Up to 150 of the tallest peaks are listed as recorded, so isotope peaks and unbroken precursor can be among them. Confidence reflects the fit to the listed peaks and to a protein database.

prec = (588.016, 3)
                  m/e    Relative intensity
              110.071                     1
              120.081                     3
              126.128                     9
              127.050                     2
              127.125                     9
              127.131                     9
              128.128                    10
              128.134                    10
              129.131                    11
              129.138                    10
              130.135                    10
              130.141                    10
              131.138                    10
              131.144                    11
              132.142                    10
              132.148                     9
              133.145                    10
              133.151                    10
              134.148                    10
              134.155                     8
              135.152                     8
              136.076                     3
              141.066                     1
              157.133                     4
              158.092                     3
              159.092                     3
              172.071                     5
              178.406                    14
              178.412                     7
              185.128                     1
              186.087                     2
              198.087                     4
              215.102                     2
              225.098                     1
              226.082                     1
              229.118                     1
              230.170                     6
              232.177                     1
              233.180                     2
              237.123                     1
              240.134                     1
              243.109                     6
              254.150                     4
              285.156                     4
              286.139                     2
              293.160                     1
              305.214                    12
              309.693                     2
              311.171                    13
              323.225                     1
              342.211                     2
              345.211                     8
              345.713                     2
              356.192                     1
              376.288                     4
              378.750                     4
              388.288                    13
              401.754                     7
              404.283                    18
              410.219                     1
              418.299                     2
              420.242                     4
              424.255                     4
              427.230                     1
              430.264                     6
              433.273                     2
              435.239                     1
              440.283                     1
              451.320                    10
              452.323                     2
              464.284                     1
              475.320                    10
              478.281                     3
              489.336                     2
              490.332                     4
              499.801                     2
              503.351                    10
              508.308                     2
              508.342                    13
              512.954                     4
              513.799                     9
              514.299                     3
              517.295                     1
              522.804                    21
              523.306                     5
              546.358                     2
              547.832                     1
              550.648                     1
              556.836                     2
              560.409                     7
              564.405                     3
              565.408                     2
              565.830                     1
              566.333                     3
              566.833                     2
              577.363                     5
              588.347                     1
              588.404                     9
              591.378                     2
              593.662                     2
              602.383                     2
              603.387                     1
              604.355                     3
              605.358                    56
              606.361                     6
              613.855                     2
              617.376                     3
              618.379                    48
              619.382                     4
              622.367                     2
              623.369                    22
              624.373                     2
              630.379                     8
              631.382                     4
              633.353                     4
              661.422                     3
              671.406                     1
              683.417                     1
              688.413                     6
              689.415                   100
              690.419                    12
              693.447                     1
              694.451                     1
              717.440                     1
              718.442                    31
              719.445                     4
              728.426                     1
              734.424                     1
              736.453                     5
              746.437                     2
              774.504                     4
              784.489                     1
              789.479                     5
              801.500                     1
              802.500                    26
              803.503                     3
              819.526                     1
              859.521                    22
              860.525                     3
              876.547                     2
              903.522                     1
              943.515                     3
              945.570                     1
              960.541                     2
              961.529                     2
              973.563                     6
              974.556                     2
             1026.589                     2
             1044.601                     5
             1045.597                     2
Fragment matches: [(689.415, "b4"), (605.358, "y3"), (618.379, "b3"), (718.442, "y4"), (802.500, "b5"), (859.521, "b6"), (404.283, "b1"), (508.342, "y2"), (305.214, "intact tag"), (690.419, "b4 isotope"), (129.131, "reporter"), (131.144, "reporter"), (128.134, "reporter"), (133.145, "reporter"), (128.128, "reporter"), (129.138, "reporter"), (451.320, "y1"), (132.142, "reporter"), (133.151, "reporter"), (503.351, "b2"), (134.148, "reporter"), (131.138, "reporter"), (130.141, "reporter"), (130.135, "reporter"), (132.148, "reporter"), (127.125, "reporter"), (127.131, "reporter"), (126.128, "reporter"), (135.152, "reporter"), (134.155, "reporter"), (606.361, "y3 isotope"), (243.109, "internal-GNA"), (973.563, "b7"), (1044.601, "b8"), (789.479, "y5"), (172.071, "internal-GN"), (619.382, "b3 isotope"), (376.288, "a1"), (774.504, "a5"), (719.445, "y4 isotope"), (157.133, "internal-AL-CO"), (490.332, "y2-H2O"), (285.156, "internal-LGN"), (860.525, "b6 isotope"), (803.503, "b5 isotope"), (661.422, "a4"), (943.515, "y7-NH3"), (158.092, "internal-NA-CO"), (960.541, "y7"), (452.323, "y1 isotope"), (186.087, "internal-NA"), (1045.597, "b8 isotope"), (1026.589, "b8-H2O"), (286.139, "internal-VDA"), (215.102, "internal-VD"), (784.489, "b5-H2O"), (671.406, "b4-H2O"), (356.192, "internal-ALGN"), (185.128, "internal-AL"), (945.570, "a7"), (903.522, "y6")]
Rank 1: [TMTpro]-VVDALGNAID[Dehydrated]GK[TMTpro]
How sure: 85%
Not ruled out: none found
Elemental formula: C66[13C]14H134N16[15N]4O23
Matched intensity: 66%
Bond coverage: 11 of 11
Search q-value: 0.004
Precursor neutral mass: 1761.026 Da
Residues whose order the peaks leave open: none

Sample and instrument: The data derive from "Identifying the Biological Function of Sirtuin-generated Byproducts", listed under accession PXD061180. The biological source of the sample is Homo sapiens. Recorded for this sample: strain: HCT116; material: cell lysate; extract: soluble fraction after 48-58 °C heat gradient; multiplexed treatments: water control, O-acetyl-ADP-ribose, ADP-ribose, nicotinamide, NAD, AMP (1 mM each). For digestion, trypsin was used. How were the spectra acquired? On Orbitrap Fusion Lumos, using HCD.